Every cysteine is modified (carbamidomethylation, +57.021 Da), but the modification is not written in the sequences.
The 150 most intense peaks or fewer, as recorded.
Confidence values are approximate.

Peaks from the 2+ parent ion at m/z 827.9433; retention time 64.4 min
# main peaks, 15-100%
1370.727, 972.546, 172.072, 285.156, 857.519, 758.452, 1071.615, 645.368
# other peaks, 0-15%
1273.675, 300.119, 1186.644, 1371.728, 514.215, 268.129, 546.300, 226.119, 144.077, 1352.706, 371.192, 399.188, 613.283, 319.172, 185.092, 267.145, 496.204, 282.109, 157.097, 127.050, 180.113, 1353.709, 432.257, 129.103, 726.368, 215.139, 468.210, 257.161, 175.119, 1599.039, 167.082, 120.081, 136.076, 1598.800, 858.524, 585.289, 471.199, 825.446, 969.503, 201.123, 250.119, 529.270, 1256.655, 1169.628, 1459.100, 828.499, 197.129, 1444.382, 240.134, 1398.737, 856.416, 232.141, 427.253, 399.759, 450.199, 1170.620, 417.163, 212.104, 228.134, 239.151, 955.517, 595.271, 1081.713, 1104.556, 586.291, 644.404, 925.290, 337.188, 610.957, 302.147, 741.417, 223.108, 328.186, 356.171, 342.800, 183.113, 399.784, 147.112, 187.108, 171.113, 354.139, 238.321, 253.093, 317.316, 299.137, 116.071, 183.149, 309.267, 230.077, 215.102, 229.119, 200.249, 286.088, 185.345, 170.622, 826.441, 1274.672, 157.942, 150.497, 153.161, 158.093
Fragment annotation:
175.119: y1
232.141: y2
319.172: y3
432.257: y4
546.300: y5
645.368: y6
758.452: y7
857.519: y8
972.546: y9
1071.615: y10
1186.644: y11
1273.675: y12
1370.727: y13
172.072: b2
285.156: b3
158.093: y1-NH3
302.147: y3-NH3
529.270: y5-NH3
955.517: y9-NH3
1256.655: y12-NH3
1352.706: y13-H2O
267.145: b3-H2O
268.129: b3-NH3
144.077: a2
257.161: a3
157.097: int. PS-CO
167.082: int. PS-H2O
171.113: int. GL
183.113: int. LS-H2O
185.092: int. PS
187.108: int. DV-CO
201.123: int. LS
215.102: int. DV
228.134: int. NL
282.109: int. PSD-H2O
300.119: int. PSD
328.186: int. DVI
399.188: int. PSDV
417.163: int. SDVD
427.253: int. VDVI
514.215: int. PSDVD
613.283: int. PSDVDV
858.524: y8 M+1
1274.672: y12 M+1
1353.709: y13-H2O M+1
1371.728: y13 M+1
First choice: NGLPSDVDVIVNLSGR (confident, 99%)
Modifications: none; Chemical formula: C70H119N21O25; Monoisotopic mass: 1653.8686 Da; Explained intensity: 87%; Backbone bonds with an ion: 14 of 15; Residues the ladder does not order: N1-G2

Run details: Sample from Schistosoma mansoni. The peptides result from digestion with trypsin.